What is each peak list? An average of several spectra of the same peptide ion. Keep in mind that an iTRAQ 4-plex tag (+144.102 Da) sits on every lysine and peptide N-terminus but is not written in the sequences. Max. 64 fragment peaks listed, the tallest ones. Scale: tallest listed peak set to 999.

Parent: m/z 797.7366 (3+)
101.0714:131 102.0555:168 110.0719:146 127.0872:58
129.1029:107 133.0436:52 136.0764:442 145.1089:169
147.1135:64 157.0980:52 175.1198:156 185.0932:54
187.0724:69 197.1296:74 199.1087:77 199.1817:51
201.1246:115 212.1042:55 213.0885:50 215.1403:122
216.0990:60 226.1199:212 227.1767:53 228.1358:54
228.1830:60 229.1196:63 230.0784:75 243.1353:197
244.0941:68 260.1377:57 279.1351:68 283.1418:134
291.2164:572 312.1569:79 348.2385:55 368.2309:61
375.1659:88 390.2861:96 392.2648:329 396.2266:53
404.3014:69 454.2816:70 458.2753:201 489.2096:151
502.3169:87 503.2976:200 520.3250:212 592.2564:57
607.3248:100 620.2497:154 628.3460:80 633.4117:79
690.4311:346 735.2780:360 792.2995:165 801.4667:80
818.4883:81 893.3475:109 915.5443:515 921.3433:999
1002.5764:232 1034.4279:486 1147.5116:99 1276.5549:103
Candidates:
- DDNMDGEILEISPQGIQTK (confident, 99%)
Elemental formula: C95[13C]6H167N25[15N]2O37S; Theoretical neutral mass: 2390.1879 Da; Order taken from the database: none
Labelled peaks:
imm Q: 101.0714
imm E: 102.0555
whole tag: 145.1089
internal SP-CO: 157.0980
internal SP: 185.0932
internal GE: 187.0724
internal IL-CO: 199.1817
internal IS: 201.1246
internal EI-CO: 215.1403
internal PQ: 226.1199
internal IL: 227.1767
internal DN: 230.0784
internal EI: 243.1353
b1: 260.1377
internal PQG: 283.1418
y1: 291.2164
b2: 375.1659
y2: 392.2648
internal PQGI: 396.2266
y7^2+: 458.2753
b3: 489.2096
y3-H2O: 502.3169
y3-NH3: 503.2976
y3: 520.3250
a4: 592.2564
b4: 620.2497
y4: 633.4117
y5: 690.4311
b5: 735.2780
b6: 792.2995
y6-NH3: 801.4667
y6: 818.4883
a7: 893.3475
y7: 915.5443
b7: 921.3433
y8: 1002.5764
b8: 1034.4279
b9: 1147.5116
b10: 1276.5549

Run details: Source species: Plasmodium falciparum. Fragmentation method: HCD.